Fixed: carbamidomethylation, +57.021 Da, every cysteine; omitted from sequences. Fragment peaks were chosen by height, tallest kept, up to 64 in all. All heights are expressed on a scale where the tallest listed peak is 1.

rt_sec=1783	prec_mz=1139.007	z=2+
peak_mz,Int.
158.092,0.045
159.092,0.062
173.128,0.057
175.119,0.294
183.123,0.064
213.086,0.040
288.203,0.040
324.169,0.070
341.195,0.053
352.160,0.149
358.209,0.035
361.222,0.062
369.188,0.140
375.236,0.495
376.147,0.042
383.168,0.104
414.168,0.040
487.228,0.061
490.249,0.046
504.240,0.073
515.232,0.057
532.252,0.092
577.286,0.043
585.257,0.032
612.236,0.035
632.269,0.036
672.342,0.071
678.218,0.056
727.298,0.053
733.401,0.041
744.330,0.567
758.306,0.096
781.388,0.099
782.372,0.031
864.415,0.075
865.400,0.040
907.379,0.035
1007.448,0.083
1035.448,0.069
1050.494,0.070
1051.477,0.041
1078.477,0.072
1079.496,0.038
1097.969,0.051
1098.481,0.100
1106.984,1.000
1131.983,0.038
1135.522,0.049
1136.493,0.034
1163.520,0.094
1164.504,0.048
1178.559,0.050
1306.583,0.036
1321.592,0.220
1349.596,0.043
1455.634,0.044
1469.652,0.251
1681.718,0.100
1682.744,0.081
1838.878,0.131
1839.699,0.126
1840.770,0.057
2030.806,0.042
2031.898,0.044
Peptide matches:
* (+26)-RGEYPDYQQWM(ox)GFSDSIR	85%
Calculated monoisotopic mass: 2275.9957 Da; Explained intensity: 47%
Peak annotations: 744.330 b6+; 375.236 y3+; 175.119 y1+; 1321.592 a10+; 352.160 b3-NH3+; 369.188 b3+; 781.388 y7+; 1163.520 b9+; 532.252 b4+; 864.415 y8-CH4SO+; 1050.494 y9-CH4SO+; 1035.448 b8+; 183.123 b1+; 159.092 imm(W); 515.232 b4-NH3+; 727.298 b6-NH3+; 341.195 a3+; 1178.559 y10-CH4SO+; 1135.522 a9+; 158.092 y1-NH3+; 577.286 y5+; 1349.596 b10+; 288.203 y2+; 632.269 internal-PDYQQ; 907.379 b7+; 358.209 y3-NH3+

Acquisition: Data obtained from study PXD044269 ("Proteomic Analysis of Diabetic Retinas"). This sample is of Mus musculus origin. The protease used was trypsin. The fragmentation method was HCD, and the measurements were made on LTQ Orbitrap Velos.